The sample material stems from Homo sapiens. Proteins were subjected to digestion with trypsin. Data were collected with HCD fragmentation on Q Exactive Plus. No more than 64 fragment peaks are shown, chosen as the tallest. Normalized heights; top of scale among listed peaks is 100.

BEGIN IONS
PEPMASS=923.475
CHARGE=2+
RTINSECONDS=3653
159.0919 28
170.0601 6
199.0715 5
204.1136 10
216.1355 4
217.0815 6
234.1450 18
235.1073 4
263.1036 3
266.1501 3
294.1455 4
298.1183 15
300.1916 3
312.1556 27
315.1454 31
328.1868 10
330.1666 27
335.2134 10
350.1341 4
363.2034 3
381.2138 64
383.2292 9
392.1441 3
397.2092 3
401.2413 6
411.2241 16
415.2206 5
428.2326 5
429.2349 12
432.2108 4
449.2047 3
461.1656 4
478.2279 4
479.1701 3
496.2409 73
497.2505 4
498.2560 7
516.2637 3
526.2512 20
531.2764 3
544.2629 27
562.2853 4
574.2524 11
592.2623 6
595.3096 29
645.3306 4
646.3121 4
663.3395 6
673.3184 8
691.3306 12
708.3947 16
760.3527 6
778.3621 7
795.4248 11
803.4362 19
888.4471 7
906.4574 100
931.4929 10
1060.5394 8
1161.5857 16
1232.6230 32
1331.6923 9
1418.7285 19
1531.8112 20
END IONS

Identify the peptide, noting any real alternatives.
  WQLSVATEQPELEGPR(+6) (confident)

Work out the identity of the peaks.
- 159.0919: imm. W
- 298.1183: b2-NH3
- 300.1916: internal-LSV
- 315.1454: b2
- 335.2134: y3
- 397.2092: internal-LEGP
- 428.2326: b3
- 497.2505: b4-H2O
- 526.2512: internal-PELEG
- 803.4362: y7
- 931.4929: y8
- 1060.5394: y9
- 1161.5857: y10
- 1232.6230: y11
- 1331.6923: y12
- 1418.7285: y13
- 1531.8112: y14

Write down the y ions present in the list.
y3, y7, y8, y9, y10, y11, y12, y13 and y14.